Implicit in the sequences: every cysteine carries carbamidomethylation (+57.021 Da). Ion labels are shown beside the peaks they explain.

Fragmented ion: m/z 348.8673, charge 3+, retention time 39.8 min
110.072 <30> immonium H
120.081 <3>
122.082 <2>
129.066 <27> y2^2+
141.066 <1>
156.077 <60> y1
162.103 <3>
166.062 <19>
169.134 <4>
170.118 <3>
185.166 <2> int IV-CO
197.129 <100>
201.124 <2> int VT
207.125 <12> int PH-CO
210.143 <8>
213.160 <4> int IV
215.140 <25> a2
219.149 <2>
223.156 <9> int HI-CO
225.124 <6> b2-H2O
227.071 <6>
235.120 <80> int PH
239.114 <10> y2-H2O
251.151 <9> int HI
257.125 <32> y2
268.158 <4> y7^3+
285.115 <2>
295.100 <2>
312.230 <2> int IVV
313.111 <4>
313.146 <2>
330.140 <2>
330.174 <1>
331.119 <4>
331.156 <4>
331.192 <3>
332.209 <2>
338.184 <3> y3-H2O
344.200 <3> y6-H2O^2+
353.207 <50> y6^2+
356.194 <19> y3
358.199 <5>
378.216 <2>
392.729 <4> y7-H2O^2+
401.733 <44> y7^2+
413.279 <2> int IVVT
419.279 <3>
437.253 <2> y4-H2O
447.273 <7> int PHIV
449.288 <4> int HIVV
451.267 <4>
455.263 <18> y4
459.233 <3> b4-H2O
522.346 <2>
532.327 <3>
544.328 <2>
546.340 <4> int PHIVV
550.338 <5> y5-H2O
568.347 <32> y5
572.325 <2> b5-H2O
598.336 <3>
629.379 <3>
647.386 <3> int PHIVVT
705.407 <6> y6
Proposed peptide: EIPHIVVTH
Certainty: secure
Modifications: none | Elemental formula: C48H77N13O13 | Precursor error: +3.5 ppm | Explained intensity: 72% | Backbone bonds with an ion: 7 of 8 | From protein: Protein FAM200C (FAM200C, Q8IZ13) | Protein's organism: Homo sapiens | Precursor neutral mass: 1043.580 Da

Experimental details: Species sampled: Homo sapiens. These are HCD spectra.